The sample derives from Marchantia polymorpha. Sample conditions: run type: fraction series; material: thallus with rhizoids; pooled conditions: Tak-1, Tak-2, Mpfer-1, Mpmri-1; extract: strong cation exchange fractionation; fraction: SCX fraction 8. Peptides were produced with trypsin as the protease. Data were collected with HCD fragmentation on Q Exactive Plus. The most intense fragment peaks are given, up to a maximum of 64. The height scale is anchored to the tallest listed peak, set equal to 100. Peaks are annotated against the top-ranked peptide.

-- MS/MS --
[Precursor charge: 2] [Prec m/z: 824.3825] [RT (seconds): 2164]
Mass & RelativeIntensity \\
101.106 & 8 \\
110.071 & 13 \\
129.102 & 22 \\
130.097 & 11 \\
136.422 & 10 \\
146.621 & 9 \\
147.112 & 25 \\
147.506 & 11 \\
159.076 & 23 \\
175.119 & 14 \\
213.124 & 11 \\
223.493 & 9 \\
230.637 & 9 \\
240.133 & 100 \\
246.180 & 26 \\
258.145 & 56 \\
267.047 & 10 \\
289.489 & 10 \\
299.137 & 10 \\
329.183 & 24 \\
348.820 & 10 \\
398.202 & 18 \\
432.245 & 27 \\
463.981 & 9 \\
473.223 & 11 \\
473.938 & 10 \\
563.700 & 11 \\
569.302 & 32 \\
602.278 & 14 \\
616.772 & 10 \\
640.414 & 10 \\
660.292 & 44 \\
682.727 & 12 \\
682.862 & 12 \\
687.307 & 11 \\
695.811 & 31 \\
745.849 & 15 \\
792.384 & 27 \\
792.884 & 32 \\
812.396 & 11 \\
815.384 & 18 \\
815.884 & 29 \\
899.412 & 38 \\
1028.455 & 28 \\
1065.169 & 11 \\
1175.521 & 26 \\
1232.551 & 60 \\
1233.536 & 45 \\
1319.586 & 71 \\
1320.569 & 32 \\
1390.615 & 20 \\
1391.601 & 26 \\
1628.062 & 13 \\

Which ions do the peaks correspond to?
  147.112 y1+
  246.180 y2+
  432.245 y4+
  569.302 y5+
  812.396 y7+
  899.412 y8+
  1028.455 y9+
  1175.521 y10+
  1232.551 y11+
  616.772 y11++
  1319.586 y12+
  660.292 y12++
  1390.615 y13+
  695.811 y13++
  159.076 b2+
  258.145 b3+
  329.183 b4+
  129.102 y1-H2O+
  687.307 y13-NH3++
  240.133 b3-H2O+
  398.202 b5-H2O+
  815.384 parent-H2O++
  101.106 imm K
  110.071 imm H
  815.884 parent-H2O++ isotope

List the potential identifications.
GTVASGFESNEHGEVK
Confidence: firm, 99%
Could also be: n/a

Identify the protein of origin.
monodehydroascorbate reductase (NADH) (AXG93_773s1090, A0A176W9S5), residues 225 to 240; it is shared, with other genes numbering 1.

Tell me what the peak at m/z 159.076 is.
m/z 159.076 corresponds to b2+, i.e. the first 2 residues (GT), charge 1+.

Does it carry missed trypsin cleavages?
There are none.

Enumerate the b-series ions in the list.
b2, b3 and b4.